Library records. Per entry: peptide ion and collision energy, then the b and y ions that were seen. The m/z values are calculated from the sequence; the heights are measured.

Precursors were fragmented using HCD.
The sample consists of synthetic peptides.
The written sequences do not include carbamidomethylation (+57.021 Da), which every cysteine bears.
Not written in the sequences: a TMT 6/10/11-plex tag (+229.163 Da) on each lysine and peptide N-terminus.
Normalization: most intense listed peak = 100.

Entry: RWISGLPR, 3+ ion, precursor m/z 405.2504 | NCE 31
175.119: 19 <y(1)>
193.132: 1 <y(3)(2+)>
193.639: 14 <b(1)(2+)>
265.158: 2 <y(5)(2+)>
272.172: 20 <y(2)>
286.679: 6 <b(2)(2+)>
343.221: 2 <b(3)(2+)>
385.256: 5 <y(3)>
386.271: 7 <b(1)>
386.737: 3 <b(4)(2+)>
415.248: 25 <b(5)(2+)>
442.277: 29 <y(4)>
471.790: 42 <b(6)(2+)>
520.316: 5 <b(7)(2+)>
529.309: 100 <y(5)>
572.351: 2 <b(2)>
642.393: 10 <y(6)>
828.473: 10 <y(7)>
829.488: 11 <b(5)>
942.572: 4 <b(6)>

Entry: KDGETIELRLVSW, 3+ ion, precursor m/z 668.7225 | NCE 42
205.097: 28 <y(1)>
292.129: 22 <y(2)>
294.218: 8 <b(1)(2+)>
351.731: 88 <b(2)(2+)>
380.242: 12 <b(3)(2+)>
444.763: 35 <b(4)(2+)>
495.287: 58 <b(5)(2+)>
551.829: 39 <b(6)(2+)>
616.350: 100 <b(7)(2+)>
660.383: 7 <y(5)>
672.892: 21 <b(8)(2+)>
702.455: 4 <b(2)>
750.943: 5 <b(9)(2+)>
773.467: 40 <y(6)>
888.519: 8 <b(4)>
902.509: 13 <y(7)>
989.567: 5 <b(5)>
1015.594: 5 <y(8)>
1116.641: 21 <y(9)>
1231.693: 9 <b(7)>
1302.705: 27 <y(11)>
1344.777: 4 <b(8)>
1417.732: 7 <y(12)>

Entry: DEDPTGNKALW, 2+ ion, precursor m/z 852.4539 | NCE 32
205.097: 2 <y(1)>
345.197: 12 <b(1)>
474.240: 10 <b(2)>
589.267: 100 <b(3)>
658.348: 19 <b(8)(2+)>
680.359: 4 <y(10)(2+)>
693.867: 36 <b(9)(2+)>
746.476: 5 <y(4)>
750.409: 45 <b(10)(2+)>
787.367: 3 <b(5)>
860.519: 3 <y(5)>
917.541: 7 <y(6)>
958.432: 6 <b(7)>
1018.588: 3 <y(7)>
1115.641: 90 <y(8)>
1230.668: 11 <y(9)>
1359.711: 7 <y(10)>

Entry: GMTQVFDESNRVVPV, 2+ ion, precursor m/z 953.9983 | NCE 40
215.139: 71 <y(2)>
287.192: 64 <b(1)>
418.232: 54 <b(2)>
519.280: 35 <b(3)>
569.377: 10 <y(5)>
647.338: 100 <b(4)>
683.420: 7 <y(6)>
746.407: 57 <b(5)>
747.864: 26 <b(11)(2+)>
770.452: 25 <y(7)>
797.398: 13 <b(12)(2+)>
846.932: 6 <b(13)(2+)>
893.475: 24 <b(6)>
899.495: 61 <y(8)>
1008.502: 52 <b(7)>
1014.521: 9 <y(9)>
1137.545: 15 <b(8)>
1161.590: 16 <y(10)>
1224.577: 7 <b(9)>
1260.658: 9 <y(11)>
1338.620: 8 <b(10)>

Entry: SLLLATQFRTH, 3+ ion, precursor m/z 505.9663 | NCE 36
156.077: 25 <y(1)>
257.124: 4 <y(2)>
280.651: 2 <y(4)(2+)>
317.202: 6 <b(1)>
344.680: 2 <y(5)(2+)>
395.204: 8 <y(6)(2+)>
413.226: 5 <y(3)>
430.286: 47 <b(2)>
430.722: 4 <y(7)(2+)>
543.370: 100 <b(3)>
560.294: 28 <y(4)>
630.387: 3 <b(9)(2+)>
656.454: 48 <b(4)>
680.911: 3 <b(10)(2+)>
688.353: 21 <y(5)>
727.492: 17 <b(5)>
789.400: 28 <y(6)>
828.539: 3 <b(6)>
860.437: 20 <y(7)>
973.521: 4 <y(8)>

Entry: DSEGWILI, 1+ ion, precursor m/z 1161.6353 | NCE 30
345.197: 12 <b(1)>
432.229: 6 <b(2)>
561.272: 23 <b(3)>
618.293: 21 <b(4)>
804.373: 76 <b(5)>
917.457: 100 <b(6)>
1030.541: 65 <b(7)>

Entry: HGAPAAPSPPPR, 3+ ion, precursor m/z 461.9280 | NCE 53
175.119: 37 <y(1)>
184.118: 27 <b(1)(2+)>
185.116: 3 <y(3)(2+)>
212.629: 21 <b(2)(2+)>
233.642: 9 <y(4)(2+)>
248.147: 11 <b(3)(2+)>
272.172: 21 <y(2)>
296.674: 1 <b(4)(2+)>
367.229: 33 <b(1)>
369.224: 43 <y(3)>
424.251: 71 <b(2)>
466.277: 39 <y(4)>
495.288: 100 <b(3)>
553.309: 15 <y(5)>
592.340: 4 <b(4)>
650.362: 8 <y(6)>
663.378: 6 <b(5)>

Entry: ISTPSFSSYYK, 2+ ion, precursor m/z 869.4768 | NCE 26
343.254: 61 <b(1)>
376.276: 36 <y(1)>
430.286: 30 <b(2)>
531.334: 80 <b(3)>
539.339: 22 <y(2)>
604.313: 5 <y(8)(2+)>
702.402: 8 <y(3)>
715.419: 8 <b(5)>
789.434: 14 <y(4)>
862.487: 11 <b(6)>
876.466: 16 <y(5)>
949.519: 8 <b(7)>
1023.535: 8 <y(6)>
1036.551: 5 <b(8)>
1110.567: 5 <y(7)>
1199.615: 10 <b(9)>
1207.620: 100 <y(8)>
1308.667: 18 <y(9)>
1362.678: 12 <b(10)>
1395.699: 64 <y(10)>

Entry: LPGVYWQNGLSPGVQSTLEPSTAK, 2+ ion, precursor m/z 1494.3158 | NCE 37
343.254: 51 <b(1)>
376.276: 21 <y(1)>
440.307: 2 <b(2)>
447.313: 12 <y(2)>
497.328: 11 <b(3)>
548.361: 8 <y(3)>
596.397: 19 <b(4)>
635.393: 3 <y(4)>
732.445: 100 <y(5)>
759.460: 20 <b(5)>
861.488: 15 <y(6)>
945.540: 9 <b(6)>
974.572: 6 <y(7)>
1073.598: 9 <b(7)>
1075.620: 7 <y(8)>
1162.652: 7 <y(9)>
1187.641: 5 <b(8)>
1244.662: 7 <b(9)>
1290.710: 5 <y(10)>
1357.747: 5 <b(10)>
1444.779: 8 <b(11)>
1543.853: 8 <y(13)>
1630.885: 3 <y(14)>

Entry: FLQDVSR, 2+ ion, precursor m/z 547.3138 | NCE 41
175.119: 72 <y(1)>
262.151: 12 <y(2)>
361.219: 85 <y(3)>
377.239: 51 <b(1)>
476.246: 8 <y(4)>
490.323: 37 <b(2)>
604.305: 7 <y(5)>
618.381: 23 <b(3)>
717.389: 18 <y(6)>
733.408: 100 <b(4)>
832.477: 6 <b(5)>

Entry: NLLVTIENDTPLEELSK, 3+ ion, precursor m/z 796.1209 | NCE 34
344.213: 5 <b(1)>
376.276: 52 <y(1)>
457.297: 13 <b(2)>
463.308: 100 <y(2)>
522.811: 29 <y(7)(2+)>
570.381: 41 <b(3)>
573.334: 2 <y(8)(2+)>
576.392: 47 <y(3)>
669.450: 60 <b(4)>
705.434: 43 <y(4)>
770.497: 43 <b(5)>
834.477: 37 <y(5)>
883.581: 21 <b(6)>
947.561: 11 <y(6)>
1012.624: 20 <b(7)>
1044.614: 52 <y(7)>
1126.667: 5 <b(8)>
1145.661: 3 <y(8)>
1241.694: 11 <b(9)>
1342.742: 16 <b(10)>